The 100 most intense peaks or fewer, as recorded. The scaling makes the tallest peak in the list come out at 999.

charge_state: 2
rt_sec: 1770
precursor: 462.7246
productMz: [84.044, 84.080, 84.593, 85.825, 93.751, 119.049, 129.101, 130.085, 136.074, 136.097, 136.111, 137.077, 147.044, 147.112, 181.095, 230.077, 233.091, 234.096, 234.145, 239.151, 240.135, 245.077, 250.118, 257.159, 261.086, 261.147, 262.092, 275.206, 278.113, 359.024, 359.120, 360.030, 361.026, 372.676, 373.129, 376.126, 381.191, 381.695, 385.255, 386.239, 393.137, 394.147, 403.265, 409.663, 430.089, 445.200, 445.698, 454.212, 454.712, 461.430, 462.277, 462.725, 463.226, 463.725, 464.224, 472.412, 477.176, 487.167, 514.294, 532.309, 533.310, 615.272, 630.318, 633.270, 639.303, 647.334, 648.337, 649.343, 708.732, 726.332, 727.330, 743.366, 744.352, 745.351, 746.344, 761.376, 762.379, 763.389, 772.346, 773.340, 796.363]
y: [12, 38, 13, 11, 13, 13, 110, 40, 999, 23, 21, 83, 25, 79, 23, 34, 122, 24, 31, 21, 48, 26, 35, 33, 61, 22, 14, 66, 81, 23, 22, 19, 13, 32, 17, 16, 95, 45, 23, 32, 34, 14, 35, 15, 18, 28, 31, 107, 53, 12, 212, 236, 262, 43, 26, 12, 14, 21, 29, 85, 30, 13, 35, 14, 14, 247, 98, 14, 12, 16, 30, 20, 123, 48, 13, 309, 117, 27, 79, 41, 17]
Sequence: YNDEQKK
Est. probability: 99%
Molecular formula: C39H61N11O15 | Theoretical neutral mass: 923.4349 Da | Bond coverage: 6 of 6 | Specificity: one end was not made by the enzyme | Residues the ladder does not order: none
Matched peaks: 136.074 (immonium Y); 761.376 (y6); 463.226 (prec++ iso1); 647.334 (y5); 462.725 (prec++); 744.352 (y6-NH3); 762.379 (y6 iso1); 129.101 (y1-H2O); 454.212 (prec-NH3++); 648.337 (y5 iso1); 381.191 (y6++); 532.309 (y4); 137.077 (immonium Y iso1); 278.113 (b2); 147.112 (y1); 275.206 (y2); 261.086 (b2-NH3); 454.712 (prec-NH3++ iso1); 745.351 (y6-NH3 iso1); 381.695 (y6++ iso1); 463.725 (prec++ iso2); 130.085 (y1-NH3); 84.080 (immonium K-NH3); 403.265 (y3); 250.118 (a2); 393.137 (b3); 230.077 (int ND); 257.159 (int QK); 372.676 (y6-NH3++); 386.239 (y3-NH3); 533.310 (y4 iso1); 514.294 (y4-H2O); 763.389 (y6 iso2); 245.077 (int DE); 464.224 (prec++ iso3); 385.255 (y3-H2O); 359.120 (int NDE); 743.366 (y6-H2O); 262.092 (b2-NH3 iso1); 649.343 (y5 iso2); 84.044 (immonium E-H2O)

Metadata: Conditions of this sample: organism: Saccharomyces cerevisiae. Cleaved with trypsin. Ion dissociation was performed by HCD.